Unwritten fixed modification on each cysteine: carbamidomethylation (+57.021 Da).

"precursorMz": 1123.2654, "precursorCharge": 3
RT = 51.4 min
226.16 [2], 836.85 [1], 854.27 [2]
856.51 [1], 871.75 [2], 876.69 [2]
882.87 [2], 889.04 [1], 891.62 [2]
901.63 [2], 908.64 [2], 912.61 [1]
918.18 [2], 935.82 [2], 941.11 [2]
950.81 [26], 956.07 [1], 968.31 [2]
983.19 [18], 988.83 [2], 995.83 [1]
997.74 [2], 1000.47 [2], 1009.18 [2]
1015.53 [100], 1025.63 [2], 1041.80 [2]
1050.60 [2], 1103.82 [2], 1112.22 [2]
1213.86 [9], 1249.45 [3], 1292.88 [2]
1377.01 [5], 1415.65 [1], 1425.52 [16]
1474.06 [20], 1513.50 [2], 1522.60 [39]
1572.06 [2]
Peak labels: y24^2+ at 1213.86 | y25^2+ +A at 1249.45 | y26^2+ +S at 1292.88 | y28^2+ +PA at 1377.01 | y28^3+ at 918.18 | y29^2+ +P at 1425.52 | y29^3+ at 950.81 | y30^2+ +P at 1474.06 | y30^3+ at 983.19 | y31^2+ +P at 1522.60 | y31^3+ at 1015.53 | b3 +GAP at 226.16 | y31-18^2+ at 1513.50
Peptide call: GAPVPPPPASAPAYTPPSISASSQAPAVARGTIQR, probability 0.90
Molecular formula: C149H239N43O46
Theoretical neutral mass: 3366.7684 Da
Backbone bonds with an ion: 8 of 34
Source protein: LIM domain-binding protein 3 isoform X1 (LDB3, A0A6J0ULN4)
Location: 572-606
Observed mass: 3366.774 Da
Order not shown by the fragments: G1-P3, P8-A9, P12-R35

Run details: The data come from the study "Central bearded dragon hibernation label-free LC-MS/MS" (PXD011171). The sample derives from Pogona vitticeps. The study profiles transcriptome and proteome changes across the hibernation season in a reptile, the central bearded dragon. Brain, heart and skeletal muscle were taken from three male animals per time point; proteomics compared late hibernation with 2 months post-arousal using label-free quantification. Peptides were produced with trypsin as the protease. Instrument of acquisition: Orbitrap Fusion Lumos. Fragment tolerance: 0.5 m/z.